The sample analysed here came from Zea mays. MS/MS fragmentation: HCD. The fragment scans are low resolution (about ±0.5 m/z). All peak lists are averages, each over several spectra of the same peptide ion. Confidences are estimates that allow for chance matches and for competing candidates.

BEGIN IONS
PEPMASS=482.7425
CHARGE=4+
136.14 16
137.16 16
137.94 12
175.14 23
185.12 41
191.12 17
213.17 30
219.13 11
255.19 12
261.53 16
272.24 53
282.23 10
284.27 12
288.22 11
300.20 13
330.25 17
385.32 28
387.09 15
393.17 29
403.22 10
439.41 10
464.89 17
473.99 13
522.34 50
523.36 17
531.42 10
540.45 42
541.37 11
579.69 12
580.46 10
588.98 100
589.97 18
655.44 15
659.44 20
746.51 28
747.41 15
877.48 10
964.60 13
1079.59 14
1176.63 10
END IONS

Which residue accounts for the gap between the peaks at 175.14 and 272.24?
It works out to 97.10, which fits proline (P) (residue mass 97.05).

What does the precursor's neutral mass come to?
With 1.00728 as the proton mass, (m/z − 1.00728) × 4 = 1926.941 Da.

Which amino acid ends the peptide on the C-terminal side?
Arginine (R).

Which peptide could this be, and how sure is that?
{"LVAFSSFPDSMSHHLPR": "very high, 99%"}

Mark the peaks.
588.98 y10++
272.24 y2
522.34 y4
540.45 y9++
185.12 a2
213.17 b2
393.17 y10+++
385.32 y3
746.51 y6
175.14 y1
659.44 y5
523.36 y4 iso1
330.25 y5++
747.41 y6 iso1
1079.59 y9
473.99 b9-H2O++ or y8-H2O++
964.60 y8 or b9
284.27 b3
255.19 y2-NH3
531.42 y9-H2O++
877.48 y7
1176.63 y10
439.41 y7++

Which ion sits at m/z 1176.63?
The ion y10 accounts for m/z 1176.63: the last 10 residues (PDSMSHHLPR), charge 1+.

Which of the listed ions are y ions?
y1, y2, y3, y4, y5, y6, y7, y9 and y10.

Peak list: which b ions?
b2 and b3.

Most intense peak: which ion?
m/z 588.98, ion y10++, the last 10 residues (PDSMSHHLPR), charge 2+.